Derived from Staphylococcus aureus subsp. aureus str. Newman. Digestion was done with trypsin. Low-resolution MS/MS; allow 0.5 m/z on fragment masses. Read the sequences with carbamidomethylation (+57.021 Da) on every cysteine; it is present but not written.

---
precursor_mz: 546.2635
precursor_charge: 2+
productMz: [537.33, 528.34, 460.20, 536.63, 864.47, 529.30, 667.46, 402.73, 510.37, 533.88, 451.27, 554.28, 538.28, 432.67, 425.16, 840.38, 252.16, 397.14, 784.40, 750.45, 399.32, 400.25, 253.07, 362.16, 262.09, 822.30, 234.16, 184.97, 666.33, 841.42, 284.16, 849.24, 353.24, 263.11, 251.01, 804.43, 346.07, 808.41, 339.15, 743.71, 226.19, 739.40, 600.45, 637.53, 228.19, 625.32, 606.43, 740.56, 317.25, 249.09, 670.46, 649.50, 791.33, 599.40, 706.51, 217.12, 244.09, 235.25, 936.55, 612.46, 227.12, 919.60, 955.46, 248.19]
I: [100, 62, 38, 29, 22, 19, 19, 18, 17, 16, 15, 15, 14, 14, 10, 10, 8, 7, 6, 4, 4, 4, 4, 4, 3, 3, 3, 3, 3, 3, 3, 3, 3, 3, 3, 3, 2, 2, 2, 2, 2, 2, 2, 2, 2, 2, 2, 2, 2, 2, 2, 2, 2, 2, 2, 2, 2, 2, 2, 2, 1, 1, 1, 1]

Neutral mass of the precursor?
1090.512 Da, which is the difference m/z − 1.00728 multiplied by 2.

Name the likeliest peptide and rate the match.
GDDHISNTPK[Label:13C(6)15N(2)] - 0.99

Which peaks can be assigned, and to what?
- 234.16: y2-18
- 252.16: y2
- 353.24: y3
- 397.14: a4
- 402.73: y7(2+)
- 425.16: b4
- 451.27: y8-18(2+)
- 460.20: y8(2+)
- 537.33: prec-18(2+)
- 554.28: y5
- 625.32: b6
- 667.46: y6
- 739.40: b7
- 804.43: y7
- 822.30: b8-18
- 840.38: b8
- 841.42: b8 13C

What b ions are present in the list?
b4, b6, b7 and b8.

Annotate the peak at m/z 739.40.
The peak at m/z 739.40 is b7: the first 7 residues (GDDHISN), charge 1+.

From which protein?
Glutamate--tRNA ligase (gltX, A6QEI0), residues 215 to 224.